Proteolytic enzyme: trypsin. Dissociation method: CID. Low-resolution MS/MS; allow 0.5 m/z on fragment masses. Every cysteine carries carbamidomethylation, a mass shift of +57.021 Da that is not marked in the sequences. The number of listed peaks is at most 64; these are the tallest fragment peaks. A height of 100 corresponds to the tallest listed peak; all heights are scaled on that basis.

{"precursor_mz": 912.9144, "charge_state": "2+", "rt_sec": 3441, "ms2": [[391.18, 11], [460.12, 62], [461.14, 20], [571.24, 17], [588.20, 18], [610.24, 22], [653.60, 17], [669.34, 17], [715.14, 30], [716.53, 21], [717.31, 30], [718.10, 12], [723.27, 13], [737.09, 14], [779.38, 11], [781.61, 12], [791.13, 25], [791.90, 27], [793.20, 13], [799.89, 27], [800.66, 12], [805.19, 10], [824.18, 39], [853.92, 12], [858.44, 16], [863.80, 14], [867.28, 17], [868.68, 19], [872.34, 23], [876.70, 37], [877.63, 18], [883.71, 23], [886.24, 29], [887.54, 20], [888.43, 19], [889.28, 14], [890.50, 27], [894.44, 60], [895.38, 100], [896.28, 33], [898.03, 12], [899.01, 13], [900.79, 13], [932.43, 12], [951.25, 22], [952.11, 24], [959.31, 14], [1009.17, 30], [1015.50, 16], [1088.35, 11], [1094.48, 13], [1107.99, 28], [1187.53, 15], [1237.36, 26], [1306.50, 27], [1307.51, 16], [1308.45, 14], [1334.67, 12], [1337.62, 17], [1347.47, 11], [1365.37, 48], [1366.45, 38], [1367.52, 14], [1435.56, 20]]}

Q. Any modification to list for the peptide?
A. No.

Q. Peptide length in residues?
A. Its length is 15 residues.

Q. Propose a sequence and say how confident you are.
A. MTEEFVEELEQPESK
Conf.: 0.99

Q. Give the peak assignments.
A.
460.12: y4
588.20: y5
717.31: y6
959.31: y8
1088.35: y9
1187.53: y10
1334.67: y11
737.09: b6
1237.36: b10
1365.37: b11
1347.47: b11-H2O
610.24: a5
461.14: y4 isotope
1366.45: b11 isotope

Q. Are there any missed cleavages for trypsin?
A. Zero.

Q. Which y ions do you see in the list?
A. y4, y5, y6, y8, y9, y10 and y11.

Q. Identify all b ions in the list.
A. b6, b10 and b11.